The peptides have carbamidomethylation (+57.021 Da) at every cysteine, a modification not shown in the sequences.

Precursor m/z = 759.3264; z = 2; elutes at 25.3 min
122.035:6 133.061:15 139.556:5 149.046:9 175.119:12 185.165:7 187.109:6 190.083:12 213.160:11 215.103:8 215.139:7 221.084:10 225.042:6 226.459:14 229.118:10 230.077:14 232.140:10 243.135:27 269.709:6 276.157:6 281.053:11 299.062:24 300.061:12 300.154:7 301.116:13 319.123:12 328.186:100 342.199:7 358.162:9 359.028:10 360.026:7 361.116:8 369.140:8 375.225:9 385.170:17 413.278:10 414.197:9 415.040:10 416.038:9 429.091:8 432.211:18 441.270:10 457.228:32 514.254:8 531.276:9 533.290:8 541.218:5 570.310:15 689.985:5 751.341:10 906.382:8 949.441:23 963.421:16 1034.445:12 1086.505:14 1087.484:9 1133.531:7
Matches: {"DNMAHSVDDMVQR": "90%"}
Modified residues: none
Chemical formula: C59H96N20O23S2
Calculated mass: 1516.6399 Da
Matched intensity: 11%
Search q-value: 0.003
Stretches of unproven order: D1-N2, S6-D9, M10-Q12
What each peak is: y8 = 949.441, y9 = 1086.505, b2 = 230.077, y1 = 175.119, y4 = 533.290, b3 = 361.116

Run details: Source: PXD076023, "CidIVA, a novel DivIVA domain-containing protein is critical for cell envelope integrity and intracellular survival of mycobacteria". Experimental condition: organism: Mycobacterium smegmatis; material: cell lysate immunoprecipitate; treatment: anti-FLAG pull-down; time: 12 h growth. Protease used: trypsin. Acquired on orbitrap with HCD.